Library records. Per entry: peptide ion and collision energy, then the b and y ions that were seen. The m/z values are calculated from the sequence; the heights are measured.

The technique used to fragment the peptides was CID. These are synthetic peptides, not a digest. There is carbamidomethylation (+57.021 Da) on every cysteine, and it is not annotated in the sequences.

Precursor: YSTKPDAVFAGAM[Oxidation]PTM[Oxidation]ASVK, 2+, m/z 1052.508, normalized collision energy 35
1) m=333.213 h=29 y3
2) m=352.150 h=18 b3
3) m=404.250 h=38 y4
4) m=480.245 h=65 b4
5) m=512.744 h=16 y10++
6) m=540.772 h=7 b10++
7) m=548.262 h=5 y11++
8) m=551.286 h=21 y5
9) m=569.282 h=4 b11++
10) m=577.298 h=22 b5
11) m=604.801 h=2 b12++
12) m=652.333 h=16 y6
13) m=671.331 h=4 y13++
14) m=678.319 h=3 b13++
15) m=692.325 h=347 b6
16) m=706.849 h=9 y14++
17) m=726.845 h=3 b14++
18) m=749.386 h=491 y7
19) m=763.362 h=133 b7
20) m=764.363 h=50 y15++
21) m=777.369 h=8 b15++
22) m=812.889 h=75 y16++
23) m=850.887 h=17 b16++
24) m=862.430 h=487 b8
25) m=876.937 h=120 y17++
26) m=886.405 h=19 b17++
27) m=896.422 h=238 y8
28) m=927.460 h=174 y18++
29) m=929.921 h=49 b18++
30) m=967.459 h=141 y9
31) m=970.976 h=114 y19++
32) m=979.455 h=69 b19++
33) m=1009.499 h=321 b9
34) m=1024.480 h=525 y10
35) m=1080.536 h=362 b10
36) m=1095.517 h=298 y11
37) m=1137.557 h=84 b11
38) m=1208.595 h=282 b12
39) m=1242.586 h=677 y12
40) m=1341.654 h=190 y13
41) m=1355.630 h=371 b13
42) m=1412.691 h=288 y14
43) m=1452.683 h=9 b14
44) m=1527.718 h=41 y15
45) m=1553.730 h=27 b15
46) m=1624.771 h=999 y16
47) m=1700.766 h=22 b16
48) m=1752.866 h=8 y17
49) m=1771.803 h=33 b17
50) m=1853.914 h=2 y18
51) m=1858.835 h=12 b18
52) m=1940.946 h=3 y19
53) m=1957.903 h=12 b19

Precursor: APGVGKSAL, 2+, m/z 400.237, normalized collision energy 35
1) m=132.102 h=22 y1
2) m=169.097 h=83 b2
3) m=203.139 h=6 y2
4) m=226.119 h=27 b3
5) m=238.147 h=1 y5++
6) m=255.655 h=4 b6++
7) m=287.682 h=2 y6++
8) m=290.171 h=8 y3
9) m=299.171 h=6 b7++
10) m=316.192 h=18 y7++
11) m=325.187 h=141 b4
12) m=334.690 h=32 b8++
13) m=364.719 h=999 y8++
14) m=382.208 h=27 b5
15) m=418.266 h=10 y4
16) m=475.287 h=321 y5
17) m=510.303 h=16 b6
18) m=574.356 h=35 y6
19) m=597.336 h=9 b7
20) m=631.377 h=335 y7
21) m=668.373 h=65 b8
22) m=728.430 h=13 y8

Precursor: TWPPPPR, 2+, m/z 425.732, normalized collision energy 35
1) m=175.119 h=16 y1
2) m=233.642 h=5 y4++
3) m=272.172 h=2 y2
4) m=282.169 h=999 y5++
5) m=288.134 h=294 b2
6) m=369.224 h=7 y3
7) m=375.208 h=4 y6++
8) m=385.187 h=17 b3
9) m=466.277 h=27 y4
10) m=482.240 h=1 b4
11) m=563.330 h=416 y5
12) m=579.293 h=4 b5
13) m=676.345 h=1 b6

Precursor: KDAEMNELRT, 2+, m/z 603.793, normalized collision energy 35
1) m=244.129 h=92 b2
2) m=276.167 h=64 y2
3) m=288.128 h=42 b5++
4) m=315.166 h=47 b3
5) m=316.672 h=2 y5++
6) m=345.150 h=12 b6++
7) m=382.192 h=20 y6++
8) m=389.251 h=603 y3
9) m=444.209 h=84 b4
10) m=466.213 h=17 b8++
11) m=482.232 h=26 y8++
12) m=518.293 h=161 y4
13) m=544.264 h=458 b9++
14) m=575.249 h=169 b5
15) m=632.336 h=289 y5
16) m=689.292 h=38 b6
17) m=763.377 h=507 y6
18) m=818.335 h=360 b7
19) m=892.419 h=237 y7
20) m=931.419 h=80 b8
21) m=963.456 h=658 y8
22) m=1078.483 h=999 y9
23) m=1087.520 h=18 b9

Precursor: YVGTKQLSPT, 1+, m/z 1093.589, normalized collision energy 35
1) m=320.160 h=1 b3
2) m=417.234 h=1 y4
3) m=421.208 h=19 b4
4) m=545.293 h=7 y5
5) m=549.303 h=31 b5
6) m=673.388 h=21 y6
7) m=677.362 h=93 b6
8) m=774.436 h=14 y7
9) m=790.446 h=319 b7
10) m=831.457 h=101 y8
11) m=877.478 h=999 b8
12) m=930.525 h=5 y9
13) m=974.531 h=49 b9

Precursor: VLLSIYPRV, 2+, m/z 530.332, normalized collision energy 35
1) m=213.160 h=530 b2
2) m=267.655 h=1 y4++
3) m=274.187 h=44 y2
4) m=324.197 h=30 y5++
5) m=326.244 h=298 b3
6) m=367.713 h=16 y6++
7) m=371.240 h=460 y3
8) m=413.276 h=302 b4
9) m=424.255 h=533 y7++
10) m=471.792 h=142 b8++
11) m=480.797 h=97 y8++
12) m=534.303 h=922 y4
13) m=647.388 h=458 y5
14) m=689.423 h=170 b6
15) m=734.420 h=968 y6
16) m=786.476 h=19 b7
17) m=847.504 h=999 y7
18) m=942.577 h=21 b8
19) m=960.588 h=18 y8

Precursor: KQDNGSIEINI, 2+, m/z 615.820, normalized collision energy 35
1) m=246.145 h=323 y2
2) m=257.161 h=11 b2
3) m=272.130 h=1 b5++
4) m=359.229 h=160 y3
5) m=372.188 h=38 b3
6) m=436.709 h=56 b8++
7) m=486.231 h=55 b4
8) m=488.271 h=158 y4
9) m=493.251 h=173 b9++
10) m=543.252 h=39 b5
11) m=550.273 h=438 b10++
12) m=601.356 h=68 y5
13) m=630.284 h=79 b6
14) m=688.388 h=16 y6
15) m=743.368 h=401 b7
16) m=745.409 h=46 y7
17) m=859.452 h=32 y8
18) m=872.411 h=556 b8
19) m=974.479 h=20 y9
20) m=985.495 h=999 b9
21) m=1099.538 h=75 b10
22) m=1102.537 h=11 y10

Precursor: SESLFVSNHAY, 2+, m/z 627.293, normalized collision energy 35
1) m=182.081 h=20 y1
2) m=217.082 h=110 b2
3) m=253.118 h=45 y2
4) m=296.130 h=6 y5++
5) m=304.114 h=92 b3
6) m=390.177 h=50 y3
7) m=417.198 h=64 b4
8) m=419.198 h=24 y7++
9) m=475.740 h=7 y8++
10) m=501.238 h=113 b9++
11) m=504.220 h=150 y4
12) m=519.256 h=87 y9++
13) m=536.757 h=245 b10++
14) m=564.266 h=146 b5
15) m=591.252 h=999 y5
16) m=663.335 h=267 b6
17) m=690.321 h=595 y6
18) m=750.367 h=52 b7
19) m=837.389 h=634 y7
20) m=864.410 h=12 b8
21) m=950.473 h=95 y8
22) m=1001.469 h=85 b9
23) m=1037.505 h=308 y9
24) m=1072.506 h=113 b10

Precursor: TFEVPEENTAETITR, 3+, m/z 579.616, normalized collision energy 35
1) m=175.119 h=21 y1
2) m=195.129 h=3 y3++
3) m=249.123 h=503 b2
4) m=276.167 h=73 y2
5) m=310.174 h=10 y5++
6) m=345.693 h=7 y6++
7) m=378.166 h=413 b3
8) m=389.251 h=36 y3
9) m=396.217 h=28 y7++
10) m=453.238 h=36 y8++
11) m=477.234 h=999 b4
12) m=490.298 h=147 y4
13) m=574.287 h=6 b5
14) m=619.341 h=255 y5
15) m=630.807 h=912 y11++
16) m=680.341 h=224 y12++
17) m=690.378 h=132 y6
18) m=703.330 h=35 b6
19) m=744.862 h=485 y13++
20) m=791.426 h=29 y7
21) m=818.397 h=15 y14++
22) m=832.372 h=79 b7
23) m=905.469 h=14 y8
24) m=946.415 h=55 b8
25) m=1034.511 h=4 y9
26) m=1047.463 h=45 b9
27) m=1118.500 h=10 b10
28) m=1163.554 h=1 y10
29) m=1247.543 h=1 b11
30) m=1260.607 h=1 y11
31) m=1348.590 h=5 b12
32) m=1488.718 h=1 y13

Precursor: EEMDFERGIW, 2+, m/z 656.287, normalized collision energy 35
1) m=205.097 h=399 y1
2) m=259.092 h=38 b2
3) m=318.181 h=26 y2
4) m=375.203 h=58 y3
5) m=390.133 h=20 b3
6) m=404.211 h=12 y6++
7) m=461.725 h=17 y7++
8) m=469.190 h=19 b7++
9) m=497.700 h=128 b8++
10) m=505.160 h=37 b4
11) m=527.245 h=66 y8++
12) m=531.304 h=253 y4
13) m=554.242 h=797 b9++
14) m=591.766 h=38 y9++
15) m=660.346 h=12 y5
16) m=781.271 h=15 b6
17) m=807.415 h=145 y6
18) m=922.442 h=113 y7
19) m=937.372 h=50 b7
20) m=994.393 h=97 b8
21) m=1053.482 h=98 y8
22) m=1107.478 h=999 b9
23) m=1182.525 h=4 y9

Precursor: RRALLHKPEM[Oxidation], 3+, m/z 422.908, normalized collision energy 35
1) m=157.108 h=18 b2++
2) m=166.053 h=192 y1
3) m=192.627 h=19 b3++
4) m=249.169 h=26 b4++
5) m=295.096 h=21 y2
6) m=305.711 h=33 b5++
7) m=313.210 h=17 b2
8) m=329.155 h=79 y5++
9) m=374.240 h=685 b6++
10) m=384.247 h=18 b3
11) m=385.697 h=64 y6++
12) m=392.149 h=301 y3
13) m=438.288 h=999 b7++
14) m=442.239 h=9 y7++
15) m=477.758 h=52 y8++
16) m=486.814 h=59 b8++
17) m=497.331 h=8 b4
18) m=520.244 h=81 y4
19) m=551.336 h=856 b9++
20) m=610.415 h=13 b5
21) m=657.302 h=33 y5
22) m=747.474 h=9 b6
23) m=770.387 h=6 y6
24) m=875.569 h=4 b7
25) m=883.471 h=2 y7
26) m=954.508 h=4 y8

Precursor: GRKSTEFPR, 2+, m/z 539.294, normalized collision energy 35
1) m=175.119 h=145 y1
2) m=214.130 h=30 b2
3) m=215.132 h=17 b4++
4) m=265.656 h=13 b5++
5) m=272.172 h=58 y2
6) m=274.645 h=25 y4++
7) m=325.169 h=23 y5++
8) m=330.177 h=28 b6++
9) m=342.225 h=35 b3
10) m=403.711 h=147 b7++
11) m=419.240 h=219 y3
12) m=429.257 h=19 b4
13) m=432.732 h=87 y7++
14) m=452.238 h=51 b8++
15) m=510.783 h=211 y8++
16) m=530.305 h=999 b5
17) m=548.283 h=35 y4
18) m=649.330 h=30 y5
19) m=659.347 h=207 b6
20) m=736.362 h=82 y6
21) m=806.416 h=79 b7
22) m=864.457 h=108 y7
23) m=903.468 h=91 b8

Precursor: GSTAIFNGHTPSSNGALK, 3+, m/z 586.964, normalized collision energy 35
1) m=166.121 h=1 y3++
2) m=246.108 h=12 b3
3) m=260.197 h=6 y2
4) m=295.169 h=2 y6++
5) m=317.146 h=57 b4
6) m=331.234 h=5 y3
7) m=338.685 h=3 y7++
8) m=387.211 h=25 y8++
9) m=388.255 h=11 y4
10) m=430.230 h=120 b5
11) m=437.735 h=11 y9++
12) m=443.214 h=5 b9++
13) m=493.738 h=15 b10++
14) m=502.298 h=14 y5
15) m=506.265 h=19 y10++
16) m=534.775 h=85 y11++
17) m=542.265 h=21 b11++
18) m=577.298 h=343 b6
19) m=591.797 h=10 y12++
20) m=629.297 h=15 b13++
21) m=665.331 h=999 y13++
22) m=676.362 h=15 y7
23) m=691.341 h=32 b7
24) m=714.829 h=9 b15++
25) m=721.873 h=698 y14++
26) m=748.362 h=30 b8
27) m=757.392 h=319 y15++
28) m=773.415 h=92 y8
29) m=806.889 h=23 b17++
30) m=807.915 h=82 y16++
31) m=851.431 h=1 y17++
32) m=874.463 h=17 y9
33) m=885.421 h=4 b9
34) m=986.469 h=6 b10
35) m=1068.543 h=1 y11
36) m=1182.586 h=1 y12